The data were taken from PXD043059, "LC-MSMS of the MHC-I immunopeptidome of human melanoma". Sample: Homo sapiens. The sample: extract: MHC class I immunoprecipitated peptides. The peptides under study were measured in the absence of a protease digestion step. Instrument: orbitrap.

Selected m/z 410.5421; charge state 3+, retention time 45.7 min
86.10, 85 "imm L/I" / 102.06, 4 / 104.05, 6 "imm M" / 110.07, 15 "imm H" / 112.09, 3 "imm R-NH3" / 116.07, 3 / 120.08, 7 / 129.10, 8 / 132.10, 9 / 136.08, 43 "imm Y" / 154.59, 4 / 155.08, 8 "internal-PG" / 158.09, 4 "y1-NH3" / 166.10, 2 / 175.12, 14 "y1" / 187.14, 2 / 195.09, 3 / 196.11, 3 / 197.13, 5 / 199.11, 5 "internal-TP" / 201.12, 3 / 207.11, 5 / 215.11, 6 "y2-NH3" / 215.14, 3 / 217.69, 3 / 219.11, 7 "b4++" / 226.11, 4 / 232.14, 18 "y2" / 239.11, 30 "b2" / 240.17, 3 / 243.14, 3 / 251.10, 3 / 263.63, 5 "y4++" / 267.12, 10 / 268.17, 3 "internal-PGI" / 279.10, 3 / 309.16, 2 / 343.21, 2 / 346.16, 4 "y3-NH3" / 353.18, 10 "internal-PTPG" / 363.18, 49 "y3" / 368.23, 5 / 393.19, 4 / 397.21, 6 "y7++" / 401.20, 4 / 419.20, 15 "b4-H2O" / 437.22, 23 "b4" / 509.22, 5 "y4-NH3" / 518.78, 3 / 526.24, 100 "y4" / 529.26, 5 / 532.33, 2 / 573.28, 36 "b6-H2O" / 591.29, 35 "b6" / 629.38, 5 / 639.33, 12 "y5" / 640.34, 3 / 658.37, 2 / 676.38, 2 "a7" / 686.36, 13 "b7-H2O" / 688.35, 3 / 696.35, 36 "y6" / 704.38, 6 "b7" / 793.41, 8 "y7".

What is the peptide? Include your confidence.
HTPTPGIYMGR [firm, 99%]

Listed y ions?
y1, y2, y3, y4, y5, y6 and y7.

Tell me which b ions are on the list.
b2, b4, b6 and b7.